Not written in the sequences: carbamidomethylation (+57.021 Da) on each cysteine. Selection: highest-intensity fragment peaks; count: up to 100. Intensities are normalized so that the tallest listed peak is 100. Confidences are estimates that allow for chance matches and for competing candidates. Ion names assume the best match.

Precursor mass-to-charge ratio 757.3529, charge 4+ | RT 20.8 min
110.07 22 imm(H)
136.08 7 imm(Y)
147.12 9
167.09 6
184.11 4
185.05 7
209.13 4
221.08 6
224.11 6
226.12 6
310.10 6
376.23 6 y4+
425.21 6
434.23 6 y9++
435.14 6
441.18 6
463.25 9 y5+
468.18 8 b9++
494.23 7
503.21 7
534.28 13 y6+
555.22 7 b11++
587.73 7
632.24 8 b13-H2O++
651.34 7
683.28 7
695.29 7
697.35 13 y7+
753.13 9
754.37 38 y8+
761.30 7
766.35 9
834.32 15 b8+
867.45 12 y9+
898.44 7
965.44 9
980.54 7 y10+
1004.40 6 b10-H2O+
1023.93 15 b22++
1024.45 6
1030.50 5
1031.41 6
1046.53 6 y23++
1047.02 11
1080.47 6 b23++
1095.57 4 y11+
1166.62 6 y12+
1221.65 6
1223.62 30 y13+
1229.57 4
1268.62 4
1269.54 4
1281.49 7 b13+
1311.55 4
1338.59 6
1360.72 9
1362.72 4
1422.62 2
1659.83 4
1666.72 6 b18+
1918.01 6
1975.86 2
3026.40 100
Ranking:
1. DNDGHGTHTSSTAAGSAVHGADLLGYASGTAK [0.90]
Elemental formula: C124H192N40O49
Theoretical neutral mass: 3025.3762 Da
Mass error: +2.1 ppm
Intensity explained: 43%
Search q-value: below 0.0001
Observed mass: 3025.382 Da
Order not fixed by the main ion series: D1-H8, T12-A13, A14-V18, G29-K32

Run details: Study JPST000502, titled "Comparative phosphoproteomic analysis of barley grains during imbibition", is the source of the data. The sample: organism: Hordeum vulgare; strain: Golden Promise; material: embryo; extract: phosphopeptide enrichment (HAMMOC, titania). Digested with trypsin. Tandem mass spectra were obtained on TripleTOF 5600.